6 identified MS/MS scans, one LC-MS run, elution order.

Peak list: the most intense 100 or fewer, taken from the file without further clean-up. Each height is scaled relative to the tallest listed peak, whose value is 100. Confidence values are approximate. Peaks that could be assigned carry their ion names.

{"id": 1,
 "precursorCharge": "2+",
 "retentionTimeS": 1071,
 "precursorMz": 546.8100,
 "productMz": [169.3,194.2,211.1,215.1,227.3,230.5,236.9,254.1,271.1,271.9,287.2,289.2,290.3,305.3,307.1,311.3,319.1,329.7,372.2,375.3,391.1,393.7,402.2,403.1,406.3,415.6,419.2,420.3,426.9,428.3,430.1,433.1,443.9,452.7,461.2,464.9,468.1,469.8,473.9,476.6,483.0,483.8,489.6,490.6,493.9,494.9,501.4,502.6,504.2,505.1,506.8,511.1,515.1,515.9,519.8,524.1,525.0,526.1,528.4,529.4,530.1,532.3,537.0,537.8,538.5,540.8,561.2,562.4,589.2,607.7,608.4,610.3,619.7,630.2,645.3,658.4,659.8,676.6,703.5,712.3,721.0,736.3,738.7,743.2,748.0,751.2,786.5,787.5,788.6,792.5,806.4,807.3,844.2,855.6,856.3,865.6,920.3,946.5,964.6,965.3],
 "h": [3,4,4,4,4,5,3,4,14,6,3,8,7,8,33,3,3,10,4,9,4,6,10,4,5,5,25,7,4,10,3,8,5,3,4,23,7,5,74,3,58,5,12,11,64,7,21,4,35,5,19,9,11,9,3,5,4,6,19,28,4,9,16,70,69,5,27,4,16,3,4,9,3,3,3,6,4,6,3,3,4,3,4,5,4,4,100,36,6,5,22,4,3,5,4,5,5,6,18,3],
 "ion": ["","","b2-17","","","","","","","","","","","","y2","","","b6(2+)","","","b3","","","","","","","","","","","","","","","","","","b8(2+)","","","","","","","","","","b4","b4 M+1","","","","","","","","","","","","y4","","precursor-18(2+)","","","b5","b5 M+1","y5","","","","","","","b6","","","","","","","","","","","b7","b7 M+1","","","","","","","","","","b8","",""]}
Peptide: ARYIGPKC(cam)K
Estimated confidence: secure
Chemical formula: C48H81N15O12S | Monoisotopic mass: 1091.5910 Da | Explained intensity: 37%

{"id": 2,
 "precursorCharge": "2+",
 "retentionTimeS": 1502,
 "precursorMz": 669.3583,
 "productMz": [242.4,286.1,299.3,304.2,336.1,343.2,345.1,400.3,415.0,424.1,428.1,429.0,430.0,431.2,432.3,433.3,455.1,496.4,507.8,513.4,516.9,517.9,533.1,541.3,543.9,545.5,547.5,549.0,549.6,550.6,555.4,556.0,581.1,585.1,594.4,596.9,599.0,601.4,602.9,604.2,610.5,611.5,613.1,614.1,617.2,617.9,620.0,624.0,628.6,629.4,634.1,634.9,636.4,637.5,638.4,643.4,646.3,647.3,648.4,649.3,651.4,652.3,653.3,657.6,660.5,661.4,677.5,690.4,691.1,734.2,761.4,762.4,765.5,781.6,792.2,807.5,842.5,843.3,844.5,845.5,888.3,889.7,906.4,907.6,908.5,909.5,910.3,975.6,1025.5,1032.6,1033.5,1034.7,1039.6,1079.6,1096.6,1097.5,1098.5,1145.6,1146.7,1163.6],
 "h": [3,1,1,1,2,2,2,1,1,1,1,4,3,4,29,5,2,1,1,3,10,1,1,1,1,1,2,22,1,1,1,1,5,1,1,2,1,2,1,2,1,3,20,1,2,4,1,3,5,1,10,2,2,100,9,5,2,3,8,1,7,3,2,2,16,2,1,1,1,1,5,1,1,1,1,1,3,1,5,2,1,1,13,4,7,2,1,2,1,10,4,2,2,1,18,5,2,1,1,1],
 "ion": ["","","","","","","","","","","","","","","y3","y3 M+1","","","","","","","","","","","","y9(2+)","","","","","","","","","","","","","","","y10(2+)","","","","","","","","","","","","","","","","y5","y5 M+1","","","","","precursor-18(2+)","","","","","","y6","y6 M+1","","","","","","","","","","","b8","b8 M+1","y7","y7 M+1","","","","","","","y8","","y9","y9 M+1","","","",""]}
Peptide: IKGMM(ox)LTDKER
Estimated confidence: probable
Chemical formula: C55H100N16O18S2 | Monoisotopic mass: 1336.6843 Da | Explained intensity: 36%

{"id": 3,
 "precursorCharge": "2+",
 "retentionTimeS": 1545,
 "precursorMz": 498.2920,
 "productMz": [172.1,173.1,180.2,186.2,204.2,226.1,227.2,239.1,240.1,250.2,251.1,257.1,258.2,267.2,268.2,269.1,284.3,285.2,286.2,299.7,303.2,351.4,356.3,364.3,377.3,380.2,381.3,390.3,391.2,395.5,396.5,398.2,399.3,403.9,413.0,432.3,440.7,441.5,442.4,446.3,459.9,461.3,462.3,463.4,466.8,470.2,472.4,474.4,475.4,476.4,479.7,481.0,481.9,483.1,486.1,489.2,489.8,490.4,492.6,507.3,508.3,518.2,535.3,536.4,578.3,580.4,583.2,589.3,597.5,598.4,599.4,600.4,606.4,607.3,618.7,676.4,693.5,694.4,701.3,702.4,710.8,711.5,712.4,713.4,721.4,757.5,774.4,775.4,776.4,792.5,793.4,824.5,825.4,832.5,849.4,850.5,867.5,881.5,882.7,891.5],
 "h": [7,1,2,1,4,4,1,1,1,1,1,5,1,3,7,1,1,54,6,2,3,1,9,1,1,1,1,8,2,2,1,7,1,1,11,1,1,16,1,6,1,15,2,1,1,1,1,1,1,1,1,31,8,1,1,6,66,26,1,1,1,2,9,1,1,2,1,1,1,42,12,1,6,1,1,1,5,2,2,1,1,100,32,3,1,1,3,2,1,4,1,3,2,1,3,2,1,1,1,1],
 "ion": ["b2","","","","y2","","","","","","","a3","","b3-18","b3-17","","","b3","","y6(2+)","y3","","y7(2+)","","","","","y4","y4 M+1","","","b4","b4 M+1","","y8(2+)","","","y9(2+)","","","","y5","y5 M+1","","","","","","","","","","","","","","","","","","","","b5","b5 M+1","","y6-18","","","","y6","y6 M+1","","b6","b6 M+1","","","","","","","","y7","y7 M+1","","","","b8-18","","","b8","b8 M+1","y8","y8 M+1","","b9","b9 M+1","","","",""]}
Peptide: NGIIHASVGK
Estimated confidence: secure
Chemical formula: C43H74N14O13 | Monoisotopic mass: 994.5560 Da | Explained intensity: 64%

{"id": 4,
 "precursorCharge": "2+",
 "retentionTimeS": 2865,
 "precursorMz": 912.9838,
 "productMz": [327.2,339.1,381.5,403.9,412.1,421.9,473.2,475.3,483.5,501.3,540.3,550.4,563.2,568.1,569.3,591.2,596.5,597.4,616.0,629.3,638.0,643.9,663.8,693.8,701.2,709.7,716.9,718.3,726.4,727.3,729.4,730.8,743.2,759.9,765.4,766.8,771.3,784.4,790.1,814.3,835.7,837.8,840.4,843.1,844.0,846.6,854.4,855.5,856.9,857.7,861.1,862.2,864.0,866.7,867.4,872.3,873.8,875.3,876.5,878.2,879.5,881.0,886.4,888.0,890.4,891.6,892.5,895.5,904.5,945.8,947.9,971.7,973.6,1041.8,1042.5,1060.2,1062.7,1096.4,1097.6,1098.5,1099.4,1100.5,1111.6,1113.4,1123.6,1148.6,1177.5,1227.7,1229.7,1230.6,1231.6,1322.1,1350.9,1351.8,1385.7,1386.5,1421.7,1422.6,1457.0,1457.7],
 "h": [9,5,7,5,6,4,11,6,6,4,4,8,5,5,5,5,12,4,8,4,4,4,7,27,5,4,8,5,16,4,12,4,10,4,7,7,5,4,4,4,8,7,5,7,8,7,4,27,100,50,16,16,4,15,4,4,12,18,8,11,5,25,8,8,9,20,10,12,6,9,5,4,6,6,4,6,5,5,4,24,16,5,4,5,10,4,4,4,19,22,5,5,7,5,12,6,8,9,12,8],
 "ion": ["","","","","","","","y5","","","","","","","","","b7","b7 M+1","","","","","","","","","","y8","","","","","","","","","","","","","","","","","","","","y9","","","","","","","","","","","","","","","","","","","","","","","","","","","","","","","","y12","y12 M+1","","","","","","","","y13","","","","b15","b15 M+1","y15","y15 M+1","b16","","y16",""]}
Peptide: ALAIAGVMGGEHSGVAAGTR
Estimated confidence: secure
Chemical formula: C76H129N25O25S | Monoisotopic mass: 1823.9312 Da | Explained intensity: 17%

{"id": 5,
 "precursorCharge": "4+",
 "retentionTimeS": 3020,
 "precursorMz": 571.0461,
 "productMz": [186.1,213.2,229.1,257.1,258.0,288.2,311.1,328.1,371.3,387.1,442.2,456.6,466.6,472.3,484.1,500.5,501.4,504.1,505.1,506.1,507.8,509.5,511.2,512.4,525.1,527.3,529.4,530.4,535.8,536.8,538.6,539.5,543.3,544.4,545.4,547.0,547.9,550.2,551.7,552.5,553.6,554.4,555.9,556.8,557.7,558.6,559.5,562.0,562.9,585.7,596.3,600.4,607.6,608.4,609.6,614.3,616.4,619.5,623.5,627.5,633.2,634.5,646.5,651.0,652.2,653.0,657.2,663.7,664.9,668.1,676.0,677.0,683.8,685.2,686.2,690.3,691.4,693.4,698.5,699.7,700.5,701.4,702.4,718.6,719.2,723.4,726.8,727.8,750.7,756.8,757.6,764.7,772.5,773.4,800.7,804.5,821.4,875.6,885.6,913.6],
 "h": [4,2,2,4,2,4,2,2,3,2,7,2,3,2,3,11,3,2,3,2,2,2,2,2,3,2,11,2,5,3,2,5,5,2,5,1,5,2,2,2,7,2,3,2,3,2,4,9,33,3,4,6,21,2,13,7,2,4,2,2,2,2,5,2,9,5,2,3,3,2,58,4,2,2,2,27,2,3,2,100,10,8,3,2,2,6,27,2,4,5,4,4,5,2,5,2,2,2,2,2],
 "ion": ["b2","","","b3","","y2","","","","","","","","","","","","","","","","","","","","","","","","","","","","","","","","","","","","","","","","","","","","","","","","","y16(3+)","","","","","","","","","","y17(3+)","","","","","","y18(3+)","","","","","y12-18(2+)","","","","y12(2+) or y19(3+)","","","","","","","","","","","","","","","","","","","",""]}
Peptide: NAAAQALEDTKSDIGWGHQIR
Estimated confidence: secure
Chemical formula: C97H153N31O33 | Monoisotopic mass: 2280.1247 Da | Explained intensity: 37%

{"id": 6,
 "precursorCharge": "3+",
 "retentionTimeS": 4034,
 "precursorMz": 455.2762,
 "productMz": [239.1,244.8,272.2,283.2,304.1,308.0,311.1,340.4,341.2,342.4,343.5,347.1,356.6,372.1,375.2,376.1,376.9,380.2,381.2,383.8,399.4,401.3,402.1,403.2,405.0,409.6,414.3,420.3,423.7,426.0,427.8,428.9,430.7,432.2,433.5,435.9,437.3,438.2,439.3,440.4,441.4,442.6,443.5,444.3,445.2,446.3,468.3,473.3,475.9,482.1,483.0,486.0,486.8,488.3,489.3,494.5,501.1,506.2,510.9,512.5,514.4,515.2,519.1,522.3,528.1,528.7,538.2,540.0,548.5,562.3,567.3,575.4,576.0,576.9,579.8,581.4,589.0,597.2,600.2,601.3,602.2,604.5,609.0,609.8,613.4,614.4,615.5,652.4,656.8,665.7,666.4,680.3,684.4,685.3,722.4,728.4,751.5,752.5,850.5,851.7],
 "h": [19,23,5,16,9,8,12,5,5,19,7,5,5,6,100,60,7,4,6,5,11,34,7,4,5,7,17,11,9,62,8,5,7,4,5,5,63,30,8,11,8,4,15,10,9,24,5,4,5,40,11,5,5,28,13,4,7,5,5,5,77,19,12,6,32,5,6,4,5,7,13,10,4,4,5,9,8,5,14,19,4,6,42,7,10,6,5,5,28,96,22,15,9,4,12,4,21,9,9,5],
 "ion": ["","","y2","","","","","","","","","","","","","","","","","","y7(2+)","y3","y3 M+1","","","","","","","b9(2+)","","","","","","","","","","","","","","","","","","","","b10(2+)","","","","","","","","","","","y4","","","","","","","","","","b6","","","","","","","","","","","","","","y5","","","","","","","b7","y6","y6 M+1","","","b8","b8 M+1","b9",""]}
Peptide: VGEAPIIAVIEPR
Estimated confidence: secure
Chemical formula: C62H106N16O18 | Monoisotopic mass: 1362.7871 Da | Explained intensity: 23%

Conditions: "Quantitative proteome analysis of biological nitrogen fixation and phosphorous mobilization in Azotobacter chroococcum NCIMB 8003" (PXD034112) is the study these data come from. Label-free quantitative proteomics of the free-living diazotroph Azotobacter chroococcum grown under nitrogen-fixing (diazotrophic) and/or phosphorus-mobilizing conditions. Cells were sampled at matched growth and consumption rates to compare proteome changes between conditions. The dataset was later reanalysed to test how statistical methods affect functional enrichment. Conditions of this sample: organism: Azotobacter chroococcum; strain: NCIMB 8003; material: cells. The protease used was trypsin. Instrument: Orbitrap Fusion, CID. MS2 resolution: low (0.5 m/z tolerance).